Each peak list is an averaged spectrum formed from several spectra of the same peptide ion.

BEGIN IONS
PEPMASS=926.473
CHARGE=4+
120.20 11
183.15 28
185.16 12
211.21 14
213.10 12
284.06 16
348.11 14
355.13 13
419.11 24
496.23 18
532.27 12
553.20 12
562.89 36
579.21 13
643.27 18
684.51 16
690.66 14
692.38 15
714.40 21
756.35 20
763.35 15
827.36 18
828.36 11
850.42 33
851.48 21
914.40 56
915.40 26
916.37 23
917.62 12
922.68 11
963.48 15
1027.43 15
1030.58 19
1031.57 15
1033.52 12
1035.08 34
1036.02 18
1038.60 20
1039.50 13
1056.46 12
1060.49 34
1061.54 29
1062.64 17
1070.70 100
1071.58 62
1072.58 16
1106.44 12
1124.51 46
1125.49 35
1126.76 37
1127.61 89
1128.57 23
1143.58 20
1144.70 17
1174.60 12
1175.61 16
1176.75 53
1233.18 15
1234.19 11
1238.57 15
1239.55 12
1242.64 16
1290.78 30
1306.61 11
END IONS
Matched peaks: y4 = 496.23; y5 +M[+15.9949] = 643.27; y6 +I = 756.35; y7 +A = 827.36; y8 +S = 914.40; y9 +L = 1027.43; y10 +P = 1124.51; y10(2+) = 562.89; y11 +N = 1238.57; b3 +AM[+15.9949]E = 348.11; b4 +A = 419.11; b5 +I = 532.27; b11 = 1175.61; b19(2+) = 1035.08; b20(2+) +A = 1070.70; b21(2+) +I = 1126.76; b22(2+) +V = 1176.75; b23(2+) +L = 1233.18; y7 isotope = 828.36; y10 isotope = 1125.49; y11 isotope = 1239.55
ID: AM[+15.9949]EAISEGKLEDAIEHLTNAIVLNPLSAIM[+15.9949]YGTR (near certain, 99%)
Mods: oxidation on M2 and oxidation on M30 | Theoretical neutral mass: 3701.8644 Da | Cleavages seen: 16 of 33

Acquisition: The sample was obtained from Zea mays. Method used for fragmentation: HCD. Fragment masses are of low resolution, good to about 0.5 m/z.